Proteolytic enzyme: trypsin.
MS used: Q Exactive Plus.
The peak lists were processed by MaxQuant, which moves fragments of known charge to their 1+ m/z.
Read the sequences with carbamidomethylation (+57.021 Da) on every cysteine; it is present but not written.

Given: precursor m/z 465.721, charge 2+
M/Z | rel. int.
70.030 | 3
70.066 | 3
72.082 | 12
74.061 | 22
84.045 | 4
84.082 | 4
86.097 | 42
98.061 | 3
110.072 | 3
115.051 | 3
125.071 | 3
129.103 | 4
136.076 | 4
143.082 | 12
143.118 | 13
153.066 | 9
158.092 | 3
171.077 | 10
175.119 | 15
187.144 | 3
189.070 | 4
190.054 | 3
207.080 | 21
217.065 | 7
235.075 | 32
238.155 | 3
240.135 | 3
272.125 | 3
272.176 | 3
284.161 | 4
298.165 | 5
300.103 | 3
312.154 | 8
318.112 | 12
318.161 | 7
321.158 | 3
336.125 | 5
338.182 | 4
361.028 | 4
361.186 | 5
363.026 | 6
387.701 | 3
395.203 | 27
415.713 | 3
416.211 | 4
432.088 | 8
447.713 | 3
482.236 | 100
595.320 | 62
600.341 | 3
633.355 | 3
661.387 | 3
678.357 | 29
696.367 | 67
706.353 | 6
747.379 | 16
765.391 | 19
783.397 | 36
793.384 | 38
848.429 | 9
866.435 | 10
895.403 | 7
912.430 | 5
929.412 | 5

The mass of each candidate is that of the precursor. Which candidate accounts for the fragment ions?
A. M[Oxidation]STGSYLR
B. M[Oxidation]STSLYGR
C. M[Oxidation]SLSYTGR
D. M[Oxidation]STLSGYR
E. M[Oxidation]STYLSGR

Choice D (M[Oxidation]STLSGYR).

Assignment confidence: 99%
Fragment matches: 175.12 [y1], 338.18 [y2], 395.20 [y3], 482.24 [y4], 595.32 [y5], 298.17 [y5++], 696.37 [y6], 783.40 [y7], 235.08 [b2], 336.13 [b3], 158.09 [y1-NH3], 321.16 [y2-NH3], 678.36 [y6-H2O], 765.39 [y7-H2O], 171.08 [b2-CH4SO], 217.07 [b2-H2O], 272.13 [b3-CH4SO], 318.11 [b3-H2O], 207.08 [a2], 74.06 [imm. T], 86.10 [imm. L/I], 136.08 [imm. Y]